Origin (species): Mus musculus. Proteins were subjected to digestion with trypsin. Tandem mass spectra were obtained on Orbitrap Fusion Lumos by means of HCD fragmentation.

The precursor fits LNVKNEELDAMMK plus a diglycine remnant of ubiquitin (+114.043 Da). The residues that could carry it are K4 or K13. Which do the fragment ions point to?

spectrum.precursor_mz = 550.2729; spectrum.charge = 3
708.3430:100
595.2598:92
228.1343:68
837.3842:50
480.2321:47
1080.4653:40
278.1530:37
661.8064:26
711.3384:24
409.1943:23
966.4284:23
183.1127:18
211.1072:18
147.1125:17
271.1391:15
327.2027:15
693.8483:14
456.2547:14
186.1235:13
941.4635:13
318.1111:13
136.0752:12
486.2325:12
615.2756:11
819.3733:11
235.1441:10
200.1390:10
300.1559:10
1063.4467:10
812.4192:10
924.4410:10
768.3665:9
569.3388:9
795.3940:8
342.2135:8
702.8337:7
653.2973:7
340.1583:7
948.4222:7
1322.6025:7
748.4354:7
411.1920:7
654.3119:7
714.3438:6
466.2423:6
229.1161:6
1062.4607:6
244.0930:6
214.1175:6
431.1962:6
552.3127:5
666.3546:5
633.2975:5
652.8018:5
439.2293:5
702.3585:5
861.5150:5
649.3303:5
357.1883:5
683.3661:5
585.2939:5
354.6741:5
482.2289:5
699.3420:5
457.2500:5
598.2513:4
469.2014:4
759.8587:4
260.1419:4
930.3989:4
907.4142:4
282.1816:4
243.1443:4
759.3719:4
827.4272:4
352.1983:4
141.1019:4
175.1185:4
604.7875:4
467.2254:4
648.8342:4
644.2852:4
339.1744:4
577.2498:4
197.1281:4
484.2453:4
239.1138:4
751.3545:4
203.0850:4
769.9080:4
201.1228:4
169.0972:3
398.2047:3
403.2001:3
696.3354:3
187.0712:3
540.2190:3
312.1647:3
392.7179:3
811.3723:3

Modified at K4: LNVK[GG]NEELDAMMK. y5 at 595.2598, y6 at 708.3430 and y7 at 837.3842: consistent with K4, not with K13.

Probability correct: 99%
Annotated peaks: 147.1125 = y1 | 278.1530 = y2 | 409.1943 = y3 | 480.2321 = y4 | 595.2598 = y5 | 708.3430 = y6 | 354.6741 = y6++ | 837.3842 = y7 | 966.4284 = y8 | 1080.4653 = y9 | 1322.6025 = y10 | 661.8064 = y10++ | 711.3384 = y11++ | 768.3665 = y12++ | 228.1343 = b2 | 327.2027 = b3 | 569.3388 = b4 | 812.4192 = b6 | 941.4635 = b7 | 585.2939 = b9++ | 260.1419 = y2-H2O | 577.2498 = y5-H2O | 819.3733 = y7-H2O | 948.4222 = y8-H2O | 1062.4607 = y9-H2O | 1063.4467 = y9-NH3 | 652.8018 = y10-H2O++ | 653.2973 = y10-NH3++ | 702.8337 = y11-NH3++ | 759.8587 = y12-NH3++ | 211.1072 = b2-NH3 | 552.3127 = b4-NH3 | 666.3546 = b5-NH3 | 795.3940 = b6-NH3 | 398.2047 = b6-NH3++ | 924.4410 = b7-NH3 | 200.1390 = a2 | 186.1235 = internal NV-CO | 187.0712 = internal DA | 201.1228 = internal LD-CO | 203.0850 = internal AM | 214.1175 = internal NV | 229.1161 = internal LD | 244.0930 = internal NE | 300.1559 = internal LDA | 318.1111 = internal DAM | 342.2135 = internal VK[GG] | 357.1883 = internal K[GG]N | 431.1962 = internal LDAM | 456.2547 = internal NVK[GG] | 486.2325 = internal K[GG]NE | 615.2756 = internal K[GG]NEE